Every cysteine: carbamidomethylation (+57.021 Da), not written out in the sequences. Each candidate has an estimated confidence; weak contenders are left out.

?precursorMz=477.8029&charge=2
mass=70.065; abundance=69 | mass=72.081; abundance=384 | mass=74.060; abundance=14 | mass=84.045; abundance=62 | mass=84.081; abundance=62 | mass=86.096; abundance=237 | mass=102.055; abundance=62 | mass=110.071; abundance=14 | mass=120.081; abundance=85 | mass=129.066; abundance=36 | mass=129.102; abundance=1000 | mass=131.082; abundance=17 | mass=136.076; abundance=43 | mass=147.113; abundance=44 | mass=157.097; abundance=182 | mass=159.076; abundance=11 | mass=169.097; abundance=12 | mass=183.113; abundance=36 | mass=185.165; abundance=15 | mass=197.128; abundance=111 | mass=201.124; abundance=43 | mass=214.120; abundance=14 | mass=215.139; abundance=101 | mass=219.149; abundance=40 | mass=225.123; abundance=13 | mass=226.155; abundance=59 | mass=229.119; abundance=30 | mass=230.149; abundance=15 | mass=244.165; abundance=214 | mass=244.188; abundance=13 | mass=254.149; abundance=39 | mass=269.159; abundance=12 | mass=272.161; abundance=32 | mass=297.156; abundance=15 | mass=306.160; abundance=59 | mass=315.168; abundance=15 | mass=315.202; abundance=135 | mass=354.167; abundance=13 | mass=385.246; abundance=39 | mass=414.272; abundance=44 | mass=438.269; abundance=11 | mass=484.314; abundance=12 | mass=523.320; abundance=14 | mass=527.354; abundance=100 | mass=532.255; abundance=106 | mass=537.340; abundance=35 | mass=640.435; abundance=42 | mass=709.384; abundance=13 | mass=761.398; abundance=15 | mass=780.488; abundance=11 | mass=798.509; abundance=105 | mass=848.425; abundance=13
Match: GVGTILVAPK, probability 99%
PTMs: none
Theoretical neutral mass: 953.5910 Da
Precursor mass error: +0.3 ppm
Bond coverage: 8 of 9
Protein: Ketol-acid reductoisomerase (NADP(+)) (ilvC, A0AAW9KK43)
Location: 123-132
Measured neutral mass: 953.591 Da
Order not fixed by the main ion series: G1-V2
Explained peaks: y1 = 147.113 | y2 = 244.165 | y3 = 315.202 | y4 = 414.272 | y5 = 527.354 | y6 = 640.435 | y8 = 798.509 | b2 = 157.097 | b3 = 214.120 | b4 = 315.168 | y2-H2O = 226.155 | b4-H2O = 297.156 | b6-H2O = 523.320 | a2 = 129.102 | GT-CO internal = 131.082 | GT internal = 159.076 | AP internal = 169.097 | TI-H2O internal = 197.128 | TI internal = 215.139 | GTI-H2O internal = 254.149 | GTI internal = 272.161 | GTIL internal = 385.246 | imm(P) = 70.065 | imm(V) = 72.081 | imm(T) = 74.060 | imm(K-NH3) = 84.081 | imm(L/I) = 86.096

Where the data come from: Experimental condition: organism: Helicobacter pylori. The protease used was trypsin.